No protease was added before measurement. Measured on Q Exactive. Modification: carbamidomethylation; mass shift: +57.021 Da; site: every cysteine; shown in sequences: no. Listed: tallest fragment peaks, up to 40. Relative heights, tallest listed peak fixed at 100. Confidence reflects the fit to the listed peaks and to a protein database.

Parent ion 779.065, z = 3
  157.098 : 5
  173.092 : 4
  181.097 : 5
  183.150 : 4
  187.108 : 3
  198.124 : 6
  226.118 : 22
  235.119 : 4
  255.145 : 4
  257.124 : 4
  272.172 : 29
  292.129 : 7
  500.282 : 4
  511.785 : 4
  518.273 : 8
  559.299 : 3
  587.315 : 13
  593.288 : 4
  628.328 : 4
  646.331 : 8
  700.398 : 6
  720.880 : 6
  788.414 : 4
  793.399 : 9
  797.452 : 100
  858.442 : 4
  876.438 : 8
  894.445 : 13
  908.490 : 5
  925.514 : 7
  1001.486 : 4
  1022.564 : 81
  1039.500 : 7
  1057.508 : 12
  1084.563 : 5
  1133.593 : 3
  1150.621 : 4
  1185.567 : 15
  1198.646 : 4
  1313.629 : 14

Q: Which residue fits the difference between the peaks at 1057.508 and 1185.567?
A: A difference of 128.059 is observed; it matches glutamine (Q), residue mass 128.059.

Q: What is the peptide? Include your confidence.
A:
- SPPHVQFTYQQPQPLSVEPR (almost certain)

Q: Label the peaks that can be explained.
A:
ion	m/z
y7	797.452
y9	1022.564
y2	272.172
internal QP	226.118
b10	1185.567
b11	1313.629
b8	894.445
y5	587.315
b9	1057.508
b7	793.399
b6	646.331
b5	518.273
b8-H2O	876.438
y8	925.514
internal YQ	292.129
b9-H2O	1039.500
internal QP-CO	198.124
y6	700.398
y8-NH3	908.490
a2	157.098
y2-NH3	255.145
y10	1150.621
internal QQ	257.124
b10(2+)	593.288
internal PH	235.119
y9(2+)	511.785
y4	500.282
internal SV	187.108
y10-NH3	1133.593
internal PPHVQ	559.299